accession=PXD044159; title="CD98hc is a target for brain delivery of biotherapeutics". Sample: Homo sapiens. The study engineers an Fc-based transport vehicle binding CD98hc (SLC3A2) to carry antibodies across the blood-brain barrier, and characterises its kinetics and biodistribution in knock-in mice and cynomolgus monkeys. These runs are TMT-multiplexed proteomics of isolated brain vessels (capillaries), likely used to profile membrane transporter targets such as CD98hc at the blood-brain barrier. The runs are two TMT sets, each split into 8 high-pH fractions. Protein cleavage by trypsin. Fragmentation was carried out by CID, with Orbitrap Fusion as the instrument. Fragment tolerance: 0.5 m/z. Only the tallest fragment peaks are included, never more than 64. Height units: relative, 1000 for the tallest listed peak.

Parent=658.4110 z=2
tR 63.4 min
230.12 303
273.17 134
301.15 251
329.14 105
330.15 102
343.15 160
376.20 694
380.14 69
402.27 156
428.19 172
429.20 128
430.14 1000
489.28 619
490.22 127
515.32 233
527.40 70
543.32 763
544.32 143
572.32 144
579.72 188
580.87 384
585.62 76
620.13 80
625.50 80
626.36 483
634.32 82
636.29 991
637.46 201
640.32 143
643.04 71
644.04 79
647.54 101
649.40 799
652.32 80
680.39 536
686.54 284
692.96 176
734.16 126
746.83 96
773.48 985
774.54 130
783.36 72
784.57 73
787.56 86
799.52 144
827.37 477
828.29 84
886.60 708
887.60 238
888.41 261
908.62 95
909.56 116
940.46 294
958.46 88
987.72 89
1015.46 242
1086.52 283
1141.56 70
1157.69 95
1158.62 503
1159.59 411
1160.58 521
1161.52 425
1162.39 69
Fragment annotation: 430.14 = b2, 636.29 = y3, 773.48 = y4, 649.40 = precursor-H2O 2+, 543.32 = b3, 886.60 = y5, 376.20 = y1, 489.28 = y2, 680.39 = b4, 827.37 = b5, 940.46 = b6, 301.15 = b1, 1015.46 = y6, 887.60 = y5 iso1, 515.32 = a3, 637.46 = y3 iso1, 402.27 = a2, 544.32 = b3 iso1, 273.17 = a1, 774.54 = y4 iso1, 490.22 = y2 iso1, 828.29 = b5 iso1, 652.32 = a4
Top candidate: [TMT6plex]-AEIHFLK[TMT6plex], probability 0.99
Molecular formula: C57[13C]8H104N12[15N]2O14
Monoisotopic mass: 1314.8066 Da
Intensity explained: 58%
Bond coverage: 6 of 6
Taxon: Homo sapiens
Observed mass: 1314.807 Da
Residues whose order the peaks leave open: none